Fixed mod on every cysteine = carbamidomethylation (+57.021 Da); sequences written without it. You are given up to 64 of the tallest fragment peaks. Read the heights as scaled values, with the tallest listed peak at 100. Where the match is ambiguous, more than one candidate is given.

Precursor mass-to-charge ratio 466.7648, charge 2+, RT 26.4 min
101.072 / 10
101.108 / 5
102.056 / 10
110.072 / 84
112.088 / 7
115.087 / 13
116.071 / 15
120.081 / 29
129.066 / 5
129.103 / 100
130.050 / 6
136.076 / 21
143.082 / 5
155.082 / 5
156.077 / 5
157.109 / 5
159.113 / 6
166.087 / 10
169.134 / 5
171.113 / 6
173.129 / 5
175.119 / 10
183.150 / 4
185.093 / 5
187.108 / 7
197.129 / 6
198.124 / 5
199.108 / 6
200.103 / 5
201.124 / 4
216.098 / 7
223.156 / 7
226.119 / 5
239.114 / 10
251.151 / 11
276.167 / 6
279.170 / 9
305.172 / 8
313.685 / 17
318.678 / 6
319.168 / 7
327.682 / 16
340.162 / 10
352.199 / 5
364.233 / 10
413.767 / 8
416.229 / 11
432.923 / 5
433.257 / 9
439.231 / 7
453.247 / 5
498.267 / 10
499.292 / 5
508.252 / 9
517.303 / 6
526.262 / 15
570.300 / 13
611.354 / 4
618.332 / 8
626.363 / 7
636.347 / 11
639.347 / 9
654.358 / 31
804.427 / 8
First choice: KSVTTHIF
Certainty: 99%
Theoretical neutral mass: 931.5127 Da; Precursor mass error: +2.5 ppm; Bonds covered: 5 of 7; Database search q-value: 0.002
Matched peaks:
a1	101.108
immonium H	110.072
immonium F	120.081
y1	166.087
b2-H2O	198.124
b2-NH3	199.108
y2	279.170
b6-H2O^2+	318.678
b6-NH3^2+	319.168
b6^2+	327.682
TTH internal	340.162
THI internal	352.199
y3	416.229
VTTH internal	439.231
TTHI internal	453.247
b5-H2O	499.292
b5	517.303
y5	618.332
a6	626.363
b6-H2O	636.347
b6	654.358
y7	804.427

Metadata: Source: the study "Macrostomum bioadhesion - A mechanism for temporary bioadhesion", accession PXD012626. The sample was taken from Macrostomum lignano. Cleaved with Lys-N. The fragmentation method was HCD, and the measurements were made on Q Exactive.